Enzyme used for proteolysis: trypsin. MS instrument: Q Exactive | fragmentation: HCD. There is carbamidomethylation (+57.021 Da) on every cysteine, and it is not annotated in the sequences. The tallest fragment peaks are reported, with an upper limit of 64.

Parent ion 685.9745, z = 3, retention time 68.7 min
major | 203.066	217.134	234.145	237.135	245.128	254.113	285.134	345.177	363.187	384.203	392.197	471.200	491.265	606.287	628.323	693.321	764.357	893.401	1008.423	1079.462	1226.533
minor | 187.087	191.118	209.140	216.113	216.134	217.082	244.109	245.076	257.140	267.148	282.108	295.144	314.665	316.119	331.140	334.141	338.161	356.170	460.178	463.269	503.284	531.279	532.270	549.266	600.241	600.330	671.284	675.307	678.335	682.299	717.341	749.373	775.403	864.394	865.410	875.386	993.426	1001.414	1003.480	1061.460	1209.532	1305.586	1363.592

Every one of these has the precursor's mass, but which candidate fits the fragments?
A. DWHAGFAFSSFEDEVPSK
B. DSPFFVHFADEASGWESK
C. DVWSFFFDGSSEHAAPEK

B

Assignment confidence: very high, 99%
Peak identities:
| m/z | ion |
|---|---|
| 203.07 | b2+ |
| 209.14 | VH-CO internal |
| 216.11 | GW-CO internal |
| 216.13 | y2-H2O+ |
| 217.08 | ES internal |
| 217.13 | PF-CO internal |
| 234.15 | y2+ |
| 237.14 | VH internal |
| 244.11 | GW internal |
| 245.08 | DE internal |
| 245.13 | PF internal |
| 257.14 | HF-CO internal |
| 267.15 | FF-CO internal |
| 282.11 | b3-H2O+ |
| 285.13 | HF internal |
| 295.14 | FF internal |
| 331.14 | SGW internal |
| 334.14 | FAD internal |
| 338.16 | y6-H2O++ |
| 345.18 | y3-H2O+ |
| 356.17 | HFA internal |
| 363.19 | y3+ |
| 384.20 | FVH internal |
| 392.20 | PFF internal |
| 471.20 | HFAD internal |
| 491.27 | PFFV internal |
| 549.27 | y4+ |
| 606.29 | y5+ |
| 628.32 | PFFVH internal |
| 675.31 | b6-H2O+ |
| 682.30 | b12++ |
| 693.32 | b6+ |
| 764.36 | y7+ |
| 875.39 | y8-H2O+ |
| 893.40 | y8+ |
| 1008.42 | y9+ |
| 1061.46 | y10-H2O+ |
| 1079.46 | y10+ |
| 1226.53 | y11+ |
| 1363.59 | b12+ |